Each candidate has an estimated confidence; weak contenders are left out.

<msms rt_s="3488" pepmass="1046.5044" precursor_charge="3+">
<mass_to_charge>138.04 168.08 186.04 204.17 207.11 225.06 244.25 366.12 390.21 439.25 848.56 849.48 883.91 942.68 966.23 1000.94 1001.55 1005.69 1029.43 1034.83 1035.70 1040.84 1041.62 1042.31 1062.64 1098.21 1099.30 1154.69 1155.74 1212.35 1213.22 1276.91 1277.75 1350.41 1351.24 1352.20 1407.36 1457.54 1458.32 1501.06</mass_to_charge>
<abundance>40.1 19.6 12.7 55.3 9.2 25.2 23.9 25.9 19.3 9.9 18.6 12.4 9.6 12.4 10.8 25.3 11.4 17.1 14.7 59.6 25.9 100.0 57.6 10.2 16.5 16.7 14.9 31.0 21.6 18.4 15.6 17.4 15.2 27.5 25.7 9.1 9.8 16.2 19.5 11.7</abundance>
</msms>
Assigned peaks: p-H2O 3+ = 1040.84, y19 2+ = 1154.69, y22 2+ = 1350.41, y25 3+ = 1000.94, b2 = 225.06, y3 = 390.21, y13 2+ or b15-H2O 2+ = 848.56, y20 2+ = 1212.35, y21 2+ = 1276.91, y16 2+ = 1005.69, y24 2+ = 1457.54, b8 = 942.68, y25 2+ = 1501.06, b4 = 439.25, b2-H2O = 207.11
Peptide call: HSTIFENLAN[+0.9840]KADRDQYELLC[+57.0215]LDNTR
Chance of being right: 15%
Lower-ranked matches: HSTIFEN[+0.9840]LANKADRDQYELLC[+57.0215]LDNTR, probability 15%; HSTIFENLANKADRDQ[+0.9840]YELLC[+57.0215]LDNTR, probability 10%
Localization is not certain.

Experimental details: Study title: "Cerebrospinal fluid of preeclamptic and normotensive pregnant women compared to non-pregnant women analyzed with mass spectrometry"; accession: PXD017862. Sample: Homo sapiens. Peptides were generated by digestion with trypsin. MS/MS on Orbitrap Fusion Lumos, fragmentation by HCD. Low-resolution MS/MS; allow 0.5 m/z on fragment masses.